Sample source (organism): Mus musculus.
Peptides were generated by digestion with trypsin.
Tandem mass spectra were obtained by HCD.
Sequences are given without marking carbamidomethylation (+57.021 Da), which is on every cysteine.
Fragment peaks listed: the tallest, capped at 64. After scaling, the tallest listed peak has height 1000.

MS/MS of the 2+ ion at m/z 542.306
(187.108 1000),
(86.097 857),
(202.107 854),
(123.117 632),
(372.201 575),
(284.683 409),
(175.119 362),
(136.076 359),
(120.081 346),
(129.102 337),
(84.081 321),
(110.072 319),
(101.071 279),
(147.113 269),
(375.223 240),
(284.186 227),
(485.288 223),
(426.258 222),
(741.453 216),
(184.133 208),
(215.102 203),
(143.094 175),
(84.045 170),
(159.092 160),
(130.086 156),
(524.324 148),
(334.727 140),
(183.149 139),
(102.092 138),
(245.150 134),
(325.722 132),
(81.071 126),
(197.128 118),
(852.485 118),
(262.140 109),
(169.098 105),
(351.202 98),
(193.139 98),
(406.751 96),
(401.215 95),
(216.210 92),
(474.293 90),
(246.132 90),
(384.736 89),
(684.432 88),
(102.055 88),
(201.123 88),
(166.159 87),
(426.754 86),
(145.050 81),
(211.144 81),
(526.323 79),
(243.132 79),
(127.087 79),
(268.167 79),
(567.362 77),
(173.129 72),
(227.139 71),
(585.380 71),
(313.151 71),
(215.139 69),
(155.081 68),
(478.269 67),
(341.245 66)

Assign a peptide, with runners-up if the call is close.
{"DVQGPLVLDK": 0.99}

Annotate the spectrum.
immonium Q-NH3 = 84.045, immonium K-NH3 = 84.081, immonium L/I = 86.097, immonium Q = 101.071, y1-H2O = 129.102, y1-NH3 = 130.086, y1 = 147.113, a2 = 187.108, b2 = 215.102, y2 = 262.140, int GPL = 268.167, y3 = 375.223, y8-H2O++ = 426.258, y4 = 474.293, y6 = 684.432, y7 = 741.453, y8-NH3 = 852.485

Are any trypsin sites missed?
No, none.

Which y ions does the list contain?
y1, y2, y3, y4, y6 and y7.